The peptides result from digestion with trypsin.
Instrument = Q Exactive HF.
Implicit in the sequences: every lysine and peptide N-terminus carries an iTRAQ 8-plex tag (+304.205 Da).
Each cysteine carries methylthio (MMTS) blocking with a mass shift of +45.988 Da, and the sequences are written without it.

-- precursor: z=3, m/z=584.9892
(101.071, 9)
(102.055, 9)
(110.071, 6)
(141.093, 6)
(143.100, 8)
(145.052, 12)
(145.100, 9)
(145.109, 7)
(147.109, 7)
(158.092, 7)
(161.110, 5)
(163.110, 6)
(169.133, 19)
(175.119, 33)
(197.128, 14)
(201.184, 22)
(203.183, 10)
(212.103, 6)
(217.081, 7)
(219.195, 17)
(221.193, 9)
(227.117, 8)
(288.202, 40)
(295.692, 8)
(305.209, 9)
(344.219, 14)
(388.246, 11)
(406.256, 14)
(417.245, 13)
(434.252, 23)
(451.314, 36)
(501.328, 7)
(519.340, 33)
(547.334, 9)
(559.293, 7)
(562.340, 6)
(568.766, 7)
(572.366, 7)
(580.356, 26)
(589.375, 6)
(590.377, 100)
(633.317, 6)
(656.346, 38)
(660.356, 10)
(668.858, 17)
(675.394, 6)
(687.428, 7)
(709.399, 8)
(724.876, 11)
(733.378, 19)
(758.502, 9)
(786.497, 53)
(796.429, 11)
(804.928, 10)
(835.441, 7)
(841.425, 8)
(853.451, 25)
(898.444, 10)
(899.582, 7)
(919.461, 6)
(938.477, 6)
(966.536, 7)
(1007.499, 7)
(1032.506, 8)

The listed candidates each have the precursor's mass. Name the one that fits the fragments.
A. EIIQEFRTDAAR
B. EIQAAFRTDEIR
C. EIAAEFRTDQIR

Best fit: B
Ion types: b and y; matched: 4 for A, 10 for B and 6 for C.

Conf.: high, 99%
Assigned peaks: {"immonium Q": 101.071, "immonium E": 102.055, "y1-NH3": 158.092, "y1": 175.119, "y2": 288.202, "intact tag": 305.209, "a1": 406.256, "y3": 417.245, "b1": 434.252, "a2": 519.340, "b2": 547.334, "y5": 633.317, "y11^2+": 660.356, "b9^2+": 668.858, "b3": 675.394, "b10-NH3^2+": 724.876, "b10^2+": 733.378, "y7-NH3": 919.461}
Likely interfering peptide: TLAPVLGSEEK (3+), giving y1 451.314, y2 580.356, b3 590.377, b4 687.428, y3 709.399, b5 786.497, y4 796.429, y5 853.451, b6 899.582, y6 966.536